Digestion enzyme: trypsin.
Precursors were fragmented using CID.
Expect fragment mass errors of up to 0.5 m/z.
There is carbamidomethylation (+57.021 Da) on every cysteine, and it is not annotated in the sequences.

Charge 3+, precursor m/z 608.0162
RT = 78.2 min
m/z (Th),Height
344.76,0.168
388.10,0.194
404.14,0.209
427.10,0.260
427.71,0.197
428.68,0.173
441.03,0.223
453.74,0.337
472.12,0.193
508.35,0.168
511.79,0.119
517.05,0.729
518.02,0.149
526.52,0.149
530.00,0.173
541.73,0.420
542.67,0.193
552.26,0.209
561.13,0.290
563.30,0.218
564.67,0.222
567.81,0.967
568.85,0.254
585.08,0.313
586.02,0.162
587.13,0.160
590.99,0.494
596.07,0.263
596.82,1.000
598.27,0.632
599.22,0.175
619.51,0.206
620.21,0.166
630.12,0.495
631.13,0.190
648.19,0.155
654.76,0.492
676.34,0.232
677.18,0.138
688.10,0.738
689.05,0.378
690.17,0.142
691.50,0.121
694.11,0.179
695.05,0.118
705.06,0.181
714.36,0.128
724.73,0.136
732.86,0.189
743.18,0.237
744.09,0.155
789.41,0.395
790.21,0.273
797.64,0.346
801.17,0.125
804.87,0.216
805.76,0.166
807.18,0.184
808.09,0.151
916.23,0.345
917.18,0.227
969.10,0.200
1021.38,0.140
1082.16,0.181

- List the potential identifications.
  #1 NVNLPGVIVDLPTLTEK, 0.99

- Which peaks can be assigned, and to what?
  590.99 y(5)
688.10 y(6) +P
801.17 y(7) +L
916.23 y(8) +D
508.35 y(9) 2+ +V
564.67 y(10) 2+ +I
691.50 y(13) 2+ +PGV
804.87 y(15) 2+ +NL
441.03 b(4)
694.11 b(7) +PGV
807.18 b(8) +I
404.14 b(8) 2+
453.74 b(9) 2+ +V
1021.38 b(10) +D
567.81 b(11) 2+ +L
714.36 b(14)-H2O 2+
689.05 y(6) isotope
917.18 y(8) isotope

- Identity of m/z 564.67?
  At m/z 564.67 the ion is y(10) 2+, which denotes the last 10 residues (IVDLPTLTEK), charge 2+.

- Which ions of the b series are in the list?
  b4, b7, b8, b9, b10 and b11.

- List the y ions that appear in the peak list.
  y5, y6, y7, y8, y9, y10, y13 and y15.